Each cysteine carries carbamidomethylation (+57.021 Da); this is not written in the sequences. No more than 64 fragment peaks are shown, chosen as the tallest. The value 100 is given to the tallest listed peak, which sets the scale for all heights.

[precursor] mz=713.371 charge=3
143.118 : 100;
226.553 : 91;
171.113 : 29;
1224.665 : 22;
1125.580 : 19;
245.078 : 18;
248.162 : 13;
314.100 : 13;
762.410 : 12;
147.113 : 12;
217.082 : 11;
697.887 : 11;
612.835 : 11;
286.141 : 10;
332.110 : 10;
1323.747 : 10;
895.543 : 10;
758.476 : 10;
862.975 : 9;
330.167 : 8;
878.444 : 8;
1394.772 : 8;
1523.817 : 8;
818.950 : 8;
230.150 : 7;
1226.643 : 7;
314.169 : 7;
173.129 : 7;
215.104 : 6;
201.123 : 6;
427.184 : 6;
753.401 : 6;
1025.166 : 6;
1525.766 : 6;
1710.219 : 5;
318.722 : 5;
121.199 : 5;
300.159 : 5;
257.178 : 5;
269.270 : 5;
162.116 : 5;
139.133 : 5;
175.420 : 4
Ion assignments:
147.113: y1+ +K
248.162: y2+ +T
758.476: y7+
895.543: y8+ +H
1224.665: y11+ +VN[+0.9840]D
612.835: y11++
1394.772: y13+ +AV
697.887: y13++
1523.817: y14+ +E
762.410: y14++
818.950: y15++ +I
171.113: b2+ +AV
286.141: b3+ +D
230.150: y2-H2O+
753.401: y14-H2O++
143.118: a2+
173.129: int(SI-CO)
201.123: int(SI)
215.104: int(VD)
217.082: int(ES)
245.078: int(DE)
300.159: int(EAV)
314.100: int(DES-H2O)
314.169: int(IEA)
330.167: int(ESI)
332.110: int(DES)
Best candidate: AVDESIEAVVN[+0.9840]DHGLLQVTK
Confidence: highly likely
Modified residues: deamidation on N11
Formula: C92H152N24O34
Calculated monoisotopic mass: 2137.0903 Da
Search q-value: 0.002
Neutral mass: 2137.091 Da
Residues whose order the peaks leave open: A1-V2, E4-S5, A8-V9, V10-D12, G14-V18

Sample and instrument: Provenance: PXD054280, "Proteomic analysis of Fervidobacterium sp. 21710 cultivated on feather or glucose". The sample: organism: Fervidobacterium sp; strain: DSM 21710; genome: CP126500. Enzymatic digestion was performed using trypsin. The instrument in this experiment was Orbitrap Exploris 480.